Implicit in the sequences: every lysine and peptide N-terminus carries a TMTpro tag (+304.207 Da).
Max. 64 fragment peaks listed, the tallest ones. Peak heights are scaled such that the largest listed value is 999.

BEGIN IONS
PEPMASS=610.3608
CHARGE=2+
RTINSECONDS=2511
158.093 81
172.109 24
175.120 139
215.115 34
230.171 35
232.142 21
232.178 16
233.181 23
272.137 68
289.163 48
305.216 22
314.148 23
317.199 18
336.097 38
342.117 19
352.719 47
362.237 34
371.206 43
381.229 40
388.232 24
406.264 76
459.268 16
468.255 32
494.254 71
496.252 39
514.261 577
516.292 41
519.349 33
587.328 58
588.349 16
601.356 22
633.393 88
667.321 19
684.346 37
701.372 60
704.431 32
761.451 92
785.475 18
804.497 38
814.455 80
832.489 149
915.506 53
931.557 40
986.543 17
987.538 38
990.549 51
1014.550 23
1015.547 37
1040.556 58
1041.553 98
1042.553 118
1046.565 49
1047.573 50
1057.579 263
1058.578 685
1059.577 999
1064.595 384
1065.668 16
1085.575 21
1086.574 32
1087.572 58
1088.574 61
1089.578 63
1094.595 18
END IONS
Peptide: TLNAGAVGGR [99%]
PTMs: only the fixed ones
Formula: C45[13C]7H91N15[15N]2O16
Precursor mass error: +5.3 ppm
Explained intensity: 24%
Protein match: Protein shisa-6 (Shisa6, Q3UH99)
Neutral mass: 1218.707 Da
Residues whose order the peaks leave open: none
Fragment matches: 158.093 = y1-NH3, 175.120 = y1, 215.115 = y2-NH3, 232.142 = y2, 272.137 = y3-NH3, 289.163 = y3, 305.216 = tag ion, 314.148 = internal NAGA, 371.206 = y4-NH3, 388.232 = y4, 406.264 = b1, 459.268 = y5, 516.292 = y6, 519.349 = b2, 587.328 = y7, 601.356 = prec-H2O^2, 633.393 = b3, 684.346 = y8-NH3, 701.372 = y8, 704.431 = b4, 761.451 = b5, 804.497 = a6, 814.455 = y9, 832.489 = b6, 931.557 = b7

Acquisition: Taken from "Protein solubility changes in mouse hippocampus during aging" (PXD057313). The sample derives from Mus musculus. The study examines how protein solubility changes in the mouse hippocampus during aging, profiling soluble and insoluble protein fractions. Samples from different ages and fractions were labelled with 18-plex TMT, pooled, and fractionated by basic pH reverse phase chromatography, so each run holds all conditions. Recorded for this sample: run type: fraction series; material: hippocampus; fraction: 40. Protease for the digest: trypsin. The peptide ions were fragmented by HCD; the mass spectrometer was Orbitrap Exploris 480.